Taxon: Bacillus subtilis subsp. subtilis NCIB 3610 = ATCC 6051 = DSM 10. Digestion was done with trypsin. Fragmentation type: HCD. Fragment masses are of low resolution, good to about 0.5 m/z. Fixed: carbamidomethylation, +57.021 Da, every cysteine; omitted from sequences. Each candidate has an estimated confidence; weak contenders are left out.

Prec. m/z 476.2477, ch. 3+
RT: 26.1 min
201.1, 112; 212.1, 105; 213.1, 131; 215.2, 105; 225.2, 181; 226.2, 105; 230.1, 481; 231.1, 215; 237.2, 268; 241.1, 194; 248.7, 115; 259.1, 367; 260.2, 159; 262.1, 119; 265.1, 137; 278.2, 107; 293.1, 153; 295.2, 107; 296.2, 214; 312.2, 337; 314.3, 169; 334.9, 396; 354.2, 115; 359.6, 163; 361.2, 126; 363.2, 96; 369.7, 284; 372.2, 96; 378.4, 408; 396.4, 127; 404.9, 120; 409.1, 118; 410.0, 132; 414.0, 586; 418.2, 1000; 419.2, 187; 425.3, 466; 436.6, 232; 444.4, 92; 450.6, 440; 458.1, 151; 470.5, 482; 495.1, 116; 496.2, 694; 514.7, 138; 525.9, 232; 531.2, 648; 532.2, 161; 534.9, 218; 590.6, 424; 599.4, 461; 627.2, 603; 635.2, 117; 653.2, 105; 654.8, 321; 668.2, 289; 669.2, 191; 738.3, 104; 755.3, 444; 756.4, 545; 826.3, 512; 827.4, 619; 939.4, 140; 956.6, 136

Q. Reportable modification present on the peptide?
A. None.

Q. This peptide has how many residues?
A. 13 amino acid residues.

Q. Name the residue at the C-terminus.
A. Residue: arginine (R).

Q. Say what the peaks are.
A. 262.1 [y_2 +SR], 361.2 [y_3 +V], 418.2 [y_4 +G], 531.2 [y_5 +I], 668.2 [y_6 +H], 334.9 [y_6^2], 755.3 [y_7 +S], 378.4 [y_7^2], 826.3 [y_8 +A], 414.0 [y_8^2], 939.4 [y_9 +I], 534.9 [y_10^2 +E], 599.4 [y_11^2 +E], 230.1 [b_2 +TQ], 627.2 [b_12^2], 738.3 [y_7-NH3], 419.2 [y_4 13C], 532.2 [y_5 13C]

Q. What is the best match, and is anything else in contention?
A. TQEEIASHIGVSR
Certainty: high